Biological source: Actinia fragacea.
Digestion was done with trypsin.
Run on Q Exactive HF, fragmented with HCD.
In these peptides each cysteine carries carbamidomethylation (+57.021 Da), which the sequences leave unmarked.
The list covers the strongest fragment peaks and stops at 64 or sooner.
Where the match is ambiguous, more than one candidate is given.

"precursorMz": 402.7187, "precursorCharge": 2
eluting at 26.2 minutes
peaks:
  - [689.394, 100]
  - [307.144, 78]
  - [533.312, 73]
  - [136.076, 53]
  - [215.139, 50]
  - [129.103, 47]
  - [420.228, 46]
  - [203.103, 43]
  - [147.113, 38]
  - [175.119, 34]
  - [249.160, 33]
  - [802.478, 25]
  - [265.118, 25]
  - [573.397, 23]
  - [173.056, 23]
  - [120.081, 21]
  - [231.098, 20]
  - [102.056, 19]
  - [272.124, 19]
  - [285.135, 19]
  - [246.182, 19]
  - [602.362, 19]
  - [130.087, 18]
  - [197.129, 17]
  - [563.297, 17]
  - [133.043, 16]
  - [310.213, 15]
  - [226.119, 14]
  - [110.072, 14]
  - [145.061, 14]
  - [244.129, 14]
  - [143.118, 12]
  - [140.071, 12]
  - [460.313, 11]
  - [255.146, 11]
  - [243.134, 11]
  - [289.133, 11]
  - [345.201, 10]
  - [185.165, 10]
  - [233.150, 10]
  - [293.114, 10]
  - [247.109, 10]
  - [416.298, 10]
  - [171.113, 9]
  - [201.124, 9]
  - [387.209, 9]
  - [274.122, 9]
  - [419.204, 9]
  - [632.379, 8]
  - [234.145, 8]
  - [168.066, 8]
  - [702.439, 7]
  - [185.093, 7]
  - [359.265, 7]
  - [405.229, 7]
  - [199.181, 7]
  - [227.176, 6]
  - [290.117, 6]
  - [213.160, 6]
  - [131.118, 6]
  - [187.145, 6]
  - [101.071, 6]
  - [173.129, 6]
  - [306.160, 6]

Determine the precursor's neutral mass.
A neutral mass of 803.423 Da follows from (m/z − 1.00728) × 2.

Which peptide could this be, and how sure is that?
{"DGVLLCK": "near certain, 99%"}

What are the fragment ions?
y1 (147.113); y2 (307.144); y3 (420.228); y4 (533.312); y5 (632.379); y6^2 (345.201); b2 (173.056); b3 (272.124); y1-H2O (129.103); y1-NH3 (130.087); y2-H2O (289.133); y2-NH3 (290.117); a2 (145.061); a3 (244.129); LLC internal (387.209); Imm-C(cam) (133.043)

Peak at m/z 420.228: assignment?
You are looking at y3 at m/z 420.228, which corresponds to the last 3 residues (LCK), charge 1+.